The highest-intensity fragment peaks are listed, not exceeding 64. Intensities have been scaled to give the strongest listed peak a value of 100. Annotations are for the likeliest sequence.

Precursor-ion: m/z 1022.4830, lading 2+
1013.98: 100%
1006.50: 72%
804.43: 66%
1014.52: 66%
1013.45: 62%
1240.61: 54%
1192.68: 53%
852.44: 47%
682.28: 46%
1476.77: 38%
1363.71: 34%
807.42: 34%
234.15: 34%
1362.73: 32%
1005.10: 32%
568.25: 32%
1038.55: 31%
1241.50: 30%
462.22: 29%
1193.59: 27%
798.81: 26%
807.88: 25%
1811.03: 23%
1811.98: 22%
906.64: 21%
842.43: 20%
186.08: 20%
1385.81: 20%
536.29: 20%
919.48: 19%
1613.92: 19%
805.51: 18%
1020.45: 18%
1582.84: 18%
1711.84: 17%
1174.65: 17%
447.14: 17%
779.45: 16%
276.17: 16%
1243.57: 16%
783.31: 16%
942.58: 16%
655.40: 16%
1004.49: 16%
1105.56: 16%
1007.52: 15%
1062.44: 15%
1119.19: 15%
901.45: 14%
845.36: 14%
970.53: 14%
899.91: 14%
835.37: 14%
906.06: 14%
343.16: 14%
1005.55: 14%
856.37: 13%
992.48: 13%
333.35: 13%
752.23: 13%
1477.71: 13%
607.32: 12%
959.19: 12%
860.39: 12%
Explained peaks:
m/z 1006.50: y10+
m/z 804.43: y8+
m/z 1013.45: precursor-H2O++
m/z 1240.61: b14+
m/z 1192.68: y12+
m/z 852.44: b10+
m/z 682.28: b8+
m/z 1476.77: y15+
m/z 1363.71: y14+ M+1
m/z 807.42: y16++
m/z 234.15: y2+
m/z 1362.73: y14+
m/z 568.25: b7+
m/z 1038.55: b12+
m/z 1241.50: b14+ M+1
m/z 462.22: y4+
m/z 1193.59: y12+ M+1
m/z 919.48: y9+
m/z 1613.92: y16+
m/z 805.51: y8+ M+1
m/z 1020.45: b12-H2O+
m/z 1582.84: b18+
m/z 1711.84: b19+
m/z 1174.65: y12-H2O+
m/z 1105.56: y11+
m/z 1007.52: y10+ M+1
m/z 901.45: y9-H2O+
m/z 835.37: b10-NH3+
m/z 906.06: b20++ or y19-H2O++
m/z 343.16: b5-NH3+
m/z 333.35: y3+
m/z 1477.71: y15+ M+1
Peptide call: AGSGSAHNGISVSDGGLDEVSK (99%)
Modified residues: none
Elemental formula: C82H134N26O35
Theoretical neutral mass: 2042.9505 Da
Mass error: +0.5 ppm
Backbone bonds with an ion: 11 of 21
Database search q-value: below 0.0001
Precursor neutral mass: 2042.951 Da
Order taken from the database: A1-A6, G9-I10, G15-D18, S21-K22

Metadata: Organism: Nitrosopumilus maritimus SCM1. Sample details: strain: SCM1; material: whole cells; medium: trace metal clean medium with 1 mM ammonia. Proteolytic enzyme: trypsin. Recorded on Orbitrap Fusion. MS2 resolution: low (0.5 m/z tolerance).